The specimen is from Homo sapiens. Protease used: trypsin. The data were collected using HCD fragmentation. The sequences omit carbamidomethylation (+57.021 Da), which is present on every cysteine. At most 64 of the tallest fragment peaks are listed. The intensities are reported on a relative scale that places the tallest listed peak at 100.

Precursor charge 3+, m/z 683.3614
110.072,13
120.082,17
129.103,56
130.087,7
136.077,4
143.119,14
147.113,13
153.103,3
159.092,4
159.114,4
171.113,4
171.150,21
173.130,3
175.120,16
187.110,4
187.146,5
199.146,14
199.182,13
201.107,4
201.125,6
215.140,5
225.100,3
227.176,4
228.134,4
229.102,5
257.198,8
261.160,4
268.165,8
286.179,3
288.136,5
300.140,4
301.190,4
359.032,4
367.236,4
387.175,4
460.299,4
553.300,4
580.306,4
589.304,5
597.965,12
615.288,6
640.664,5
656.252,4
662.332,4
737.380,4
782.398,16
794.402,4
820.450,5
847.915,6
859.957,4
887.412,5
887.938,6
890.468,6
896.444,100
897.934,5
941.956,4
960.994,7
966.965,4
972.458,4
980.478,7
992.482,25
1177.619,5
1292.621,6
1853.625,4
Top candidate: KKPMASLDGKGDSSWTLAR
Conf.: 90%
Modified residues: none
Chemical formula: C88H146N26O28S
Mass error: +5.0 ppm
Protein match: Leucine-rich repeats and immunoglobulin-like domains protein 1 (LRIG1, Q96JA1)
Stretches of unproven order: A5-L7, G9-K10, G11-A18
Peak annotations:
y1: 175.120
y9: 992.482
y11: 1177.619
y11++: 589.304
y12: 1292.621
y15++: 782.398
y16++: 847.915
y17++: 896.444
y17+++: 597.965
y18+++: 640.664
b2: 257.198
b2++: 129.103
y11-H2O++: 580.306
y17-NH3++: 887.938
int. SL-CO: 173.130
int. TL-CO: 187.146
int. PM-CO: 201.107
int. SL: 201.125
int. TL: 215.140
int. PM: 229.102
int. TLA-H2O: 268.165
int. TLA: 286.179
int. WT: 288.136
int. PMA: 300.140
imm. W: 159.092